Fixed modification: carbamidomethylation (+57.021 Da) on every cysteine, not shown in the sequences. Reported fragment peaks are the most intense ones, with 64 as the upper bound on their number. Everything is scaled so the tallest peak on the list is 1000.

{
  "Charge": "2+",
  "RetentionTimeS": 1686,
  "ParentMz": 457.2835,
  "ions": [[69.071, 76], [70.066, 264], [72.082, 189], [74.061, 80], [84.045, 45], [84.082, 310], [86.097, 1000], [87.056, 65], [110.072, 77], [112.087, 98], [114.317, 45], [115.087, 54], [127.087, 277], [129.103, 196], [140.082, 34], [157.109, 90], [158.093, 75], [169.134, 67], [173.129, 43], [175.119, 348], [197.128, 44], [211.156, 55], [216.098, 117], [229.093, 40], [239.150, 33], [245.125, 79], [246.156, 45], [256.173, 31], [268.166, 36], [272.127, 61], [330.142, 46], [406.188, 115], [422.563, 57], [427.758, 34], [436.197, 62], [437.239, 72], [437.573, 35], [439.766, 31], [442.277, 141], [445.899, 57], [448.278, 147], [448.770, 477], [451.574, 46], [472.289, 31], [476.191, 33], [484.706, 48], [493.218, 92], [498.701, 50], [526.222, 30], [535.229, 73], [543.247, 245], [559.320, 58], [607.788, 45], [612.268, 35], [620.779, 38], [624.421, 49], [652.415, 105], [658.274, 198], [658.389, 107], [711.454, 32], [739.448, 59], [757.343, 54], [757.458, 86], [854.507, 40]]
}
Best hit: RVVSPLSR
Est. probability: 99%
Modifications: none; Elemental formula: C39H72N14O11; Intensity explained: 51%; Cleavages seen: 6 of 7; Order taken from the database: P5-L6
Peak labels: 70.066 = imm(P); 72.082 = imm(V); 86.097 = imm(L/I); 112.087 = imm(R-17); 157.109 = y1-18; 158.093 = y1-17; 175.119 = y1; 239.150 = b2-17; 245.125 = y2-17; 442.277 = b4; 448.278 = precursor-18(2+); 448.770 = precursor-17(2+); 472.289 = y4; 559.320 = y5; 624.421 = a6; 652.415 = b6; 658.389 = y6; 711.454 = a7; 739.448 = b7; 757.458 = y7

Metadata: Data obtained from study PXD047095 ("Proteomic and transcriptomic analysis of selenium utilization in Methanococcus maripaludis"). Species of origin: Methanococcus maripaludis. Sample conditions: strain: JJ (DSM 2067); genome: CP026606; material: cells; medium: McSe medium. The peptides come from proteins digested with trypsin. Acquisition: HCD on Q Exactive.